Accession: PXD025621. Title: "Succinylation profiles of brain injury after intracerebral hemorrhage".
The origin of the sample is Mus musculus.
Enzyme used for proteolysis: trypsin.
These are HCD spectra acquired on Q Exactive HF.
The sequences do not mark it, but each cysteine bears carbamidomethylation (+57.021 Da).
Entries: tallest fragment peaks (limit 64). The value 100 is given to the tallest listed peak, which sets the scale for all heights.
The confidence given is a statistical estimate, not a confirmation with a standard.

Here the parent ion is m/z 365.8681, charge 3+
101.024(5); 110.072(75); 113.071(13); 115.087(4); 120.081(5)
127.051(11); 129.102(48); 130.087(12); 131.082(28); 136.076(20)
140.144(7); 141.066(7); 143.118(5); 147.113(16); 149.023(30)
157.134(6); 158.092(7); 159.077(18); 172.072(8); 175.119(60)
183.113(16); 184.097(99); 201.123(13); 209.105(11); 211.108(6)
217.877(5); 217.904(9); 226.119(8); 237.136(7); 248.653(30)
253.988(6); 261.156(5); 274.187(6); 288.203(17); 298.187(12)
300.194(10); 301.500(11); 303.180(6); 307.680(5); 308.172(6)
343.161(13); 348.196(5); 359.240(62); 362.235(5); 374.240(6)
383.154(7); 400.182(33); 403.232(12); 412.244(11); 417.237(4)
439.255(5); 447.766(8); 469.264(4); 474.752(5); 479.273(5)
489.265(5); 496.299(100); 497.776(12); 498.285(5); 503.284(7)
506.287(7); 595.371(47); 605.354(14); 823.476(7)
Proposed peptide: TGNK(succ)VHAIR
Est. probability: 0.99
Other candidates: none
Precursor error: -0.7 ppm
Cleavages seen: 8 of 8
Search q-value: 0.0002
From protein: 2,4-dienoyl-CoA reductase [(3E)-enoyl-CoA-producing], mitochondrial (Decr1, Q9CQ62)
Position in protein: 107-115
Observed mass: 1094.582 Da
Peak annotations: 110.072 H immonium | 131.082 a2 | 141.066 b2-H2O | 158.092 y1-NH3 | 159.077 b2 | 172.072 GN internal | 175.119 y1 | 209.105 HA internal | 237.136 VH internal | 248.653 y4++ | 288.203 y2 | 298.187 y5++ | 308.172 VHA internal | 343.161 NK(succ) internal | 359.240 y3 | 400.182 GNK(succ) internal | 412.244 y6++ | 469.264 y7++ | 479.273 y4-NH3 | 489.265 y8-NH3++ | 496.299 y4 | 497.776 y8++ | 595.371 y5 | 823.476 y6